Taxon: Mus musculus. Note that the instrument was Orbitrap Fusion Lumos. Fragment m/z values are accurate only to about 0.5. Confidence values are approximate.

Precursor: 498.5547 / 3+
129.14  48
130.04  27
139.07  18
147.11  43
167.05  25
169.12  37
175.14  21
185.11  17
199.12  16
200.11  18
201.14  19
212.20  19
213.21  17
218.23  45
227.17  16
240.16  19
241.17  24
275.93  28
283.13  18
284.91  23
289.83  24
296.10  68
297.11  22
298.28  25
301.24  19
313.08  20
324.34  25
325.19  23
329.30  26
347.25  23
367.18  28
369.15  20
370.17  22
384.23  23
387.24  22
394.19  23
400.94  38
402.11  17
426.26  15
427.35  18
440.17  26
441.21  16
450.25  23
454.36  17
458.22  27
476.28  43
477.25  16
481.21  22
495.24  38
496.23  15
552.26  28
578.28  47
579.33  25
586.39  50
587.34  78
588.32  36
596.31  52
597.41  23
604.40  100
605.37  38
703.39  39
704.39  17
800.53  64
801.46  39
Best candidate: S[+79.9663]PEAQTPVQEEAK - fairly confident or SPEAQT[+79.9663]PVQEEAK - doubtful
Localization is not certain.
Mods: phosphorylation on S1 | Molecular formula: C59H97N16O27P | Calculated mass: 1492.6447 Da | Precursor mass error: -1.6 ppm | Intensity explained: 45% | Cleavages seen: 8 of 12 | From protein: Neurofilament heavy polypeptide (Nefh, P19246) | Protein positions: 834-846 | Species: Mus musculus | Observed mass: 1492.642 Da | Residues the ladder does not order: S1-E3, A4-T6
Annotated peaks for the leading candidate: y5 (604.40); b3-H3PO4 (296.10); y7 (800.53); b6-H3PO4 (596.31); y1-H2O (129.14); y2 (218.23); y4 (476.28); y1 (147.11); y6 (703.39); y7 isotope (801.46); y5 isotope (605.37); y7 2+ (400.94); b5-H3PO4 (495.24); b4-H3PO4 (367.18); b2-H3PO4 (167.05); b3 (394.19); b6-H3PO4 isotope (597.41); y3 (347.25); y2-NH3 (201.14); y6 isotope (704.39); y4 isotope (477.25); b5-H3PO4 isotope (496.23)